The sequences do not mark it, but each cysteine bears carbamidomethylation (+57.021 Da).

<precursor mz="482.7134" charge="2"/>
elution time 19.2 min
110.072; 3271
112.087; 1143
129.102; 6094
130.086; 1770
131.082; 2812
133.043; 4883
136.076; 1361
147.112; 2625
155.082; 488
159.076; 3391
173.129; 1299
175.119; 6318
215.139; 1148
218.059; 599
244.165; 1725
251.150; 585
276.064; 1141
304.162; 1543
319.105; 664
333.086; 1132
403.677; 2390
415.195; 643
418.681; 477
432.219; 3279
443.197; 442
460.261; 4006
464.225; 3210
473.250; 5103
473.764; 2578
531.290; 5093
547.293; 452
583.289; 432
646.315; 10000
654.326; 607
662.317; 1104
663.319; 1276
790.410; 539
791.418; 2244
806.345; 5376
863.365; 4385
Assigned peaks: 112.087 immonium R-NH3, 131.082 a2, 133.043 immonium C(cam), 159.076 b2, 175.119 y1, 218.059 GC internal, 276.064 CD internal, 304.162 y2, 319.105 b3, 333.086 GCD internal, 403.677 y6++, 415.195 y3-NH3, 432.219 y3, 531.290 y4, 646.315 y5, 806.345 y6, 863.365 y7
Top hit: TGCDVQER [99%]
PTMs: only the fixed ones | Protein match: ATPase family gene 2 protein homolog B (AFG2B, Q9BVQ7) | Position in protein: 578-585 | Species: Homo sapiens | Order taken from the database: none

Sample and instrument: Sampled organism(s): Homo sapiens. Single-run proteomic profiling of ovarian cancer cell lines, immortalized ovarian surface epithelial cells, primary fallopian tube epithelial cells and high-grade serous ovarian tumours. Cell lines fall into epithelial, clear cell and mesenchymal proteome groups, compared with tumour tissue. The proteins had been digested by trypsin. Which fragmentation method? HCD.